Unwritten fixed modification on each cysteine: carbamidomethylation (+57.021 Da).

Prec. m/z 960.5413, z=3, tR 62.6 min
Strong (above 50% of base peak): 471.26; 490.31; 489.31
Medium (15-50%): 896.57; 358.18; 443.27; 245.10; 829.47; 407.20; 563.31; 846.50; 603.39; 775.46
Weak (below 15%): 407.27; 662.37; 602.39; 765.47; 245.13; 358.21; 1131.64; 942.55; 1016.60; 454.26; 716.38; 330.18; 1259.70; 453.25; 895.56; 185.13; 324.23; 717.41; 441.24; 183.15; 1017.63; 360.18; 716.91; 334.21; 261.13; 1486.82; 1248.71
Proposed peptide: LAAGAGLQLVDAVLTGAVQN[Deamidated]GLALVRPPGH (90%)
PTMs: deamidation on N20
Molecular formula: C128H215N37O38
Precursor error: -0.3 ppm
Matched intensity: 25%
Backbone bonds with an ion: 12 of 29
Order not fixed by the main ion series: L1-A2, A3-A5, L7-T15, G16-V18, G21-L22, P27-H30
Interpreted peaks:
- 407.20: y4+
- 563.31: y5+
- 662.37: y6+
- 775.46: y7+
- 846.50: y8+
- 1016.60: y10+
- 1131.64: y11+
- 1259.70: y12+
- 1486.82: y15+
- 1248.71: y25++
- 185.13: b2+
- 441.24: b6+
- 829.47: y8-NH3+
- 942.55: y9-NH3+

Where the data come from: In terms of species, the sample is from Homo sapiens. MS2 fragmentation method: HCD.